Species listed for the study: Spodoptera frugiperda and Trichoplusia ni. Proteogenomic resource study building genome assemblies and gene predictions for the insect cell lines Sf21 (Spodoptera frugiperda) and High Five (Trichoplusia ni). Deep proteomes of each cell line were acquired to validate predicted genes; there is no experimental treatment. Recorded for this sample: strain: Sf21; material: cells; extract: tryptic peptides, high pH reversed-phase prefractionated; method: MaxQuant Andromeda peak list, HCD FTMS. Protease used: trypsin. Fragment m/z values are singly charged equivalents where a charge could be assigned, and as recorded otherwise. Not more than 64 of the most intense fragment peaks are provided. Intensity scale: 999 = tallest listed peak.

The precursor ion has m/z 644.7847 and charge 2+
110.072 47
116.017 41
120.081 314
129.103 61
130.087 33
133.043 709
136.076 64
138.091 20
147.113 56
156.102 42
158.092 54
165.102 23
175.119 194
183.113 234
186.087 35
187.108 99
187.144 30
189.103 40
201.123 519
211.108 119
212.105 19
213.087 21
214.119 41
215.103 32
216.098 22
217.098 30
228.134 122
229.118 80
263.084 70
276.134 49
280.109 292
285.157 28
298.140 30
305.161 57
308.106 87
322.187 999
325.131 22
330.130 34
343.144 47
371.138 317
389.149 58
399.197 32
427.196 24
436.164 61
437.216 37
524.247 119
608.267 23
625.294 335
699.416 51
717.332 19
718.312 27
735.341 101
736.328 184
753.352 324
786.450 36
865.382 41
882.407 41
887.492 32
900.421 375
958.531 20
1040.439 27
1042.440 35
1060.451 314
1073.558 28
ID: EVC(+57.02)FQTSDFR, probability 99%
Formula: C55H81N15O19S
Theoretical neutral mass: 1287.5554 Da
Precursor mass error: -0.4 ppm
Explained intensity: 77%
Bonds covered: 8 of 9
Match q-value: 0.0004
Stretches of unproven order: E1-V2
Fragment assignments: immonium F (120.08); immonium C(cam) (133.04); y(1)-NH3 (158.09); y(1) (175.12); a(2) (201.12); b(2)-H2O (211.11); b(2) (229.12); internal FQ (276.13); internal C(+57.02)F-CO (280.11); y(2)-NH3 (305.16); internal C(+57.02)F (308.11); y(2) (322.19); b(3)-H2O (371.14); b(3) (389.15); internal C(+57.02)FQ (436.16); y(3) (437.22); y(4) (524.25); y(5)-NH3 (608.27); y(5) (625.29); y(6)-H2O (735.34); y(6)-NH3 (736.33); y(6) (753.35); y(7)-H2O (882.41); y(7) (900.42); y(8)-H2O (1042.44); y(8) (1060.45)